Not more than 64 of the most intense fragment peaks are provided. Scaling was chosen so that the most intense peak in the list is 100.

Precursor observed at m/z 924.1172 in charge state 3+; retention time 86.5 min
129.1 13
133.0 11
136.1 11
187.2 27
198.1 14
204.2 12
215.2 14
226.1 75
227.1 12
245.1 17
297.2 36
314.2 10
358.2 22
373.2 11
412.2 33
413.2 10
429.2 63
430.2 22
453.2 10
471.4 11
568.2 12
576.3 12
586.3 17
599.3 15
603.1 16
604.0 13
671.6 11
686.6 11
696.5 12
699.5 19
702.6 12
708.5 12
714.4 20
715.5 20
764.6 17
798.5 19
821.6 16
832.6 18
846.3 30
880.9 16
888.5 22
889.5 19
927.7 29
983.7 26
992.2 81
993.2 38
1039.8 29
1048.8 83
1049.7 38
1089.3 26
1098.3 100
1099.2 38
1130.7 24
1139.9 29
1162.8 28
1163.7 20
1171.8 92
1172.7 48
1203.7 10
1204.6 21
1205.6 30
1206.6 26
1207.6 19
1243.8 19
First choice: EDLLDQLKQEGQVGHYELVM[Oxidation]PQAN, secure
Chemical formula: C119H188N32O42S
Theoretical neutral mass: 2769.3280 Da
Precursor mass error: +0.7 ppm
Bonds covered: 13 of 23
Protein match: NF-kappa-B-repressing factor (NKRF, O15226)
Measured neutral mass: 2769.330 Da
Peaks accounted for: {"1098.3": "b19^2+", "1171.8": "b20^2+", "1048.8": "b18^2+", "992.2": "b17^2+", "429.2": "y4", "412.2": "y4-NH3", "846.3": "b15^2+", "927.7": "b16^2+", "1162.8": "b20-H2O^2+", "358.2": "b3", "430.2": "y4 iso1", "714.4": "b6", "699.5": "b12^2+ or b18^3+", "586.3": "b5", "245.1": "b2", "204.2": "y2", "576.3": "y5", "568.2": "b5-H2O", "471.4": "b4", "136.1": "imm Y", "133.0": "y1", "413.2": "y4-NH3 iso1", "314.2": "y3-H2O", "453.2": "b4-H2O"}

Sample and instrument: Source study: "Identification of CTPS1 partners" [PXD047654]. Sampled organism(s): Homo sapiens. Experimental condition: strain: HEK293T; material: cells; extract: GFP-Trap immunoprecipitate, on-bead tryptic digest. Enzyme used for proteolysis: trypsin. For these measurements the instrument was Orbitrap Fusion and fragmentation was done by HCD. Fragments were measured at unit resolution, so match them within 0.5 m/z.